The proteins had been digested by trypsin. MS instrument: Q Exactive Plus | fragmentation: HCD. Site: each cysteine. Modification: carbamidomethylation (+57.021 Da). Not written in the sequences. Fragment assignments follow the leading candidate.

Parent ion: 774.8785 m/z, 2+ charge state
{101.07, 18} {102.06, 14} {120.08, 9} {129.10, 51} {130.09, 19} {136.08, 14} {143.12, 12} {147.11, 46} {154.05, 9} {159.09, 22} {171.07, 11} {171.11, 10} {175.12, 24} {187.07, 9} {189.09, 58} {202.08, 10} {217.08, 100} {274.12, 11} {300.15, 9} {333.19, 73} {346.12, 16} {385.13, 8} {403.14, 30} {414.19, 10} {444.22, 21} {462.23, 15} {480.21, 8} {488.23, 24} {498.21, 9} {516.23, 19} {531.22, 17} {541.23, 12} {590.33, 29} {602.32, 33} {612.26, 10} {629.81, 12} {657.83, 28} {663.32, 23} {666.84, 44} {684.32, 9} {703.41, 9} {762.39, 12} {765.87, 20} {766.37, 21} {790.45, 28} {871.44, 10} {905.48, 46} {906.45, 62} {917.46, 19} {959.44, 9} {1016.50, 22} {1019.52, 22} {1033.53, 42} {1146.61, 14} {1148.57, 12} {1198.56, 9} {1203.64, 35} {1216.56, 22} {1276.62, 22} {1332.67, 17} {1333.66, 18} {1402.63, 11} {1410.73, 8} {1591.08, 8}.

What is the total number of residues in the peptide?
13 amino acid residues.

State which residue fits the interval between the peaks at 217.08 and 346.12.
The gap comes to 129.04. The residue that fits is glutamate (E), residue mass 129.04.

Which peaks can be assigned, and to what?
imm(Q) (101.07), imm(E) (102.06), y1-18 (129.10), y1-17 (130.09), GL-28 internal (143.12), y1 (147.11), imm(W) (159.09), GL internal (171.11), EG internal (187.07), a2 (189.09), b2 (217.08), EGL internal (300.15), y2 (333.19), b3 (346.12), b4-18 (385.13), b4 (403.14), y3-18 (444.22), y3 (462.23), a5 (488.23), b5-18 (498.21), b5 (516.23), y4 (590.33), y10^2 (602.32), y11-18^2 (657.83), y11^2 (666.84), y5 (703.41), precursor-18^2 (765.87), precursor-17^2 (766.37), y6 (790.45), y7 (905.48), b9 (959.44), y8-17 (1016.50), y8 (1033.53), y9 (1146.61), b11-18 (1198.56), y10 (1203.64), b11 (1216.56), y11 (1332.67), b12 (1402.63)

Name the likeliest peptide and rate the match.
SEEGLQDSLKEWK (very strong)

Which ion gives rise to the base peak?
The signal at m/z 217.08 is annotated b2: the first 2 residues (SE), charge 1+.